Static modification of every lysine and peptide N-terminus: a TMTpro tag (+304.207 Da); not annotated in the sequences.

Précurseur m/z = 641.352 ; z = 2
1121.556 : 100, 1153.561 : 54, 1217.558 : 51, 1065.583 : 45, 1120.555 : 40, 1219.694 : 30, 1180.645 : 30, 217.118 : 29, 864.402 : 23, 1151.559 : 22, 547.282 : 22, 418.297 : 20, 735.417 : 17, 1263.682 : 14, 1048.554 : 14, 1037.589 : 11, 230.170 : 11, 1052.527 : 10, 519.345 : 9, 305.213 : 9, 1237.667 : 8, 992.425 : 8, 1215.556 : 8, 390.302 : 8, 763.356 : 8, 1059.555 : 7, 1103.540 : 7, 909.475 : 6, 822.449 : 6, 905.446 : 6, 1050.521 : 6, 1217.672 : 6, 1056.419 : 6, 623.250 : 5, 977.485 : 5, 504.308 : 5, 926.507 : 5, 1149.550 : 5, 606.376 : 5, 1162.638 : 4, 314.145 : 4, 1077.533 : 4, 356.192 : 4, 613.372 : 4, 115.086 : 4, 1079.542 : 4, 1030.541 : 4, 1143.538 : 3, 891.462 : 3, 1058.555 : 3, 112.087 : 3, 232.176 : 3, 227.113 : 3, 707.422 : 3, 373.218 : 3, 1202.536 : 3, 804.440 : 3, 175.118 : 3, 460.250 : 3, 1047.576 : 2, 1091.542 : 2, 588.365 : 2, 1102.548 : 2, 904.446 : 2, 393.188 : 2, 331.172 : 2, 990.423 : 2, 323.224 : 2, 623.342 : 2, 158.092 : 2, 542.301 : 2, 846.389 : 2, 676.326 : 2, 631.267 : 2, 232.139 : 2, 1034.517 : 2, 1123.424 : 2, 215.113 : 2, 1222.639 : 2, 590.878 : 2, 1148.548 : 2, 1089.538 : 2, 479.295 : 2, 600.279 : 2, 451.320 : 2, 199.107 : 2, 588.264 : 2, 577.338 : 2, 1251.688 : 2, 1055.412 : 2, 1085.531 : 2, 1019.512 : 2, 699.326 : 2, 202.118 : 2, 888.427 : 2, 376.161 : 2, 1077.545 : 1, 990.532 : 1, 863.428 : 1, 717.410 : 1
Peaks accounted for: immonium R-17 (112.087); y1-17 (158.092); y1 (175.118); cleaved tag (305.213); a1 (390.302); b1 (418.297); b2 (519.345); y5 (547.282); b3-18 (588.365); b3 (606.376); y6 (676.326); a4 (707.422); b4-18 (717.410); b4 (735.417); y7 (763.356); y8-18 (846.389); y8 (864.402)
Interpretation: LTSEEATAR
P(correct): 0.90
Molecular formula: C47[13C]7H93N13[15N]2O20 | Explained intensity: 17%

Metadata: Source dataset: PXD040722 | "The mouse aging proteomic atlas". The sample comes from Mus musculus. Recorded for this sample: strain: C57BL/6J; genotype: wild type; mixed in run: ages 6, 15, 24 and 30 months. Digestion: trypsin. MS instrument: Orbitrap Fusion Lumos.